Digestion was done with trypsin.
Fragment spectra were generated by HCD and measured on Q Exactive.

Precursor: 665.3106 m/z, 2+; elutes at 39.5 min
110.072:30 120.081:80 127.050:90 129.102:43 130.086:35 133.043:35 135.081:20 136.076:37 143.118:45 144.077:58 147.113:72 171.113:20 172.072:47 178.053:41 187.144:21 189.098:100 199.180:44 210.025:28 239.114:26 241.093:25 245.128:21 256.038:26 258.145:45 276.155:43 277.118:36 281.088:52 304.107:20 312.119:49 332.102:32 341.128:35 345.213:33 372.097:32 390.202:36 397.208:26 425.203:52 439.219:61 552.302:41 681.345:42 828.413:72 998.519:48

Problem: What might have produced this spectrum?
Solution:
  [Carbamidomethyl]-NC[Carbamidomethyl]GLFELYEK	fairly high, 90%

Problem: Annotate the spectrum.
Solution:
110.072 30 unknown
120.081 80 Imm-F
127.050 90 unknown
129.102 43 y1-H2O
130.086 35 y1-NH3
133.043 35 Imm-C(cam)
135.081 20 unknown
136.076 37 Imm-Y
143.118 45 internal-GL-CO
144.077 58 a1
147.113 72 y1
171.113 20 internal-GL
172.072 47 b1
178.053 41 unknown
187.144 21 unknown
189.098 100 unknown
199.180 44 unknown
210.025 28 unknown
239.114 26 unknown
241.093 25 unknown
245.128 21 unknown
256.038 26 unknown
258.145 45 y2-H2O
276.155 43 y2
277.118 36 internal-FE
281.088 52 unknown
304.107 20 a2
312.119 49 unknown
332.102 32 b2
341.128 35 unknown
345.213 33 unknown
372.097 32 b3-NH3
390.202 36 internal-LFE
397.208 26 unknown
425.203 52 unknown
439.219 61 y3
552.302 41 y4
681.345 42 y5
828.413 72 y6
998.519 48 y8

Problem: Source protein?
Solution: VWFD domain-containing protein (A0A1I8H5S9), residues 939 to 948 (shared; other genes: 3).

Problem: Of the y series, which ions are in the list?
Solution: y1, y2, y3, y4, y5, y6 and y8.